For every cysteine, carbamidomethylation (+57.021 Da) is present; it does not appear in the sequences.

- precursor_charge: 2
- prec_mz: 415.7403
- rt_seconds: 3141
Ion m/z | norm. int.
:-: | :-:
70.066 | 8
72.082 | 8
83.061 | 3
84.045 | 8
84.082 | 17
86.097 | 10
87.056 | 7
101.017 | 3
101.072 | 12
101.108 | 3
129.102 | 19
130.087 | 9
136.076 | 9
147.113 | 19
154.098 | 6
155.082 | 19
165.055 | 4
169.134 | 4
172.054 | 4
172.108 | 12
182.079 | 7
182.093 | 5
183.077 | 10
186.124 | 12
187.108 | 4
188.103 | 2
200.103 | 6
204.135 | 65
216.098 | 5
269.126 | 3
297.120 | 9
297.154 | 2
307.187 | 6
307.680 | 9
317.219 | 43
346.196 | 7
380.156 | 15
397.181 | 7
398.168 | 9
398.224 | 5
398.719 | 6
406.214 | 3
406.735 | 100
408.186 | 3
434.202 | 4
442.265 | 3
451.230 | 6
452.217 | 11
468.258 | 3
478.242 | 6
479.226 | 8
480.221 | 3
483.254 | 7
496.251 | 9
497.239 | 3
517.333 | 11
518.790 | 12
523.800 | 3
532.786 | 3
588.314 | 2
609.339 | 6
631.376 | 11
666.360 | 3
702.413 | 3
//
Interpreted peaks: y1 at 147.11, y2 at 204.14, y3 at 317.22, y5 at 517.33, y6 at 631.38, y7 at 702.41, b2 at 200.10, y1-H2O at 129.10, y1-NH3 at 130.09, y2-H2O at 186.12, y2-NH3 at 187.11, y6-H2O 2+ at 307.19, y6-NH3 2+ at 307.68, b2-H2O at 182.09, b2-NH3 at 183.08, b3-NH3 at 297.12, b4-H2O at 397.18, b4-NH3 at 398.17, b5-H2O at 496.25, b5-NH3 at 497.24, b6-H2O at 609.34, b7-H2O at 666.36, a1 at 101.07, a2 at 172.11, parent-H2O 2+ at 406.74, NT-CO internal at 188.10, NT internal at 216.10, Imm-V at 72.08, Imm-Q-NH3 at 84.05, Imm-K-NH3 at 84.08, Imm-L/I at 86.10, Imm-N at 87.06, Imm-K at 101.11
Likeliest peptide: QANTVLGK 0.99
Modified residues: none
Precursor error: +0.3 ppm
Backbone bonds with an ion: 6 of 7
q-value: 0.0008
From protein: Deadenylation-dependent mRNA-decapping factor PAT1 (PAT1, P25644)
Location: 387-394

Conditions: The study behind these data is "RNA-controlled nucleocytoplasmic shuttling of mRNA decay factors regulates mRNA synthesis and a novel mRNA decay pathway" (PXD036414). organism=Saccharomyces cerevisiae. Recorded for this sample: treatment: anti-FLAG pull-down (bait Xrn1-FLAG); extract: SDS-PAGE in-gel tryptic digest. Digestion was done with trypsin. Run on Q Exactive, fragmented with HCD.